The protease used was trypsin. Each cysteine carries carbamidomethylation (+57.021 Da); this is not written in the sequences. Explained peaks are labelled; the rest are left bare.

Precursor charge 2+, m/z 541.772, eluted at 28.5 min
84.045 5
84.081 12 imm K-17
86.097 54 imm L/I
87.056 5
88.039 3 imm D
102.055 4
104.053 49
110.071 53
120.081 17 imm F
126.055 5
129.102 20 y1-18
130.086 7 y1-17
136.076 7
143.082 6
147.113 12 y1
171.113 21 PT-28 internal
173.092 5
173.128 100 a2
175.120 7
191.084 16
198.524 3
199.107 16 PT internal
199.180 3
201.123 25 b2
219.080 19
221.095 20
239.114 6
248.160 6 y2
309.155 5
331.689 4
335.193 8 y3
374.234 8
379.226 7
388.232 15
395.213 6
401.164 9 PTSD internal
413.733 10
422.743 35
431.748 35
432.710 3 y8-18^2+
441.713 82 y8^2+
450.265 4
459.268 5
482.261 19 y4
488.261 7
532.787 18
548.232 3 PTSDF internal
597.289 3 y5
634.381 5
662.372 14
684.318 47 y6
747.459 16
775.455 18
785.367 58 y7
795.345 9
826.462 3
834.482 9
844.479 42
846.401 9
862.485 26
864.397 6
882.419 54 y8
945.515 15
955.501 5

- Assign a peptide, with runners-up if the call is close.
  SLPTSDFSTK (very high, 99%)

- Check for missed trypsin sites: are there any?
  Zero.

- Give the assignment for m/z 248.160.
  The identity of the m/z 248.160 peak is y2: the last 2 residues (TK), charge 1+.

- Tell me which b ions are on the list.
  b2.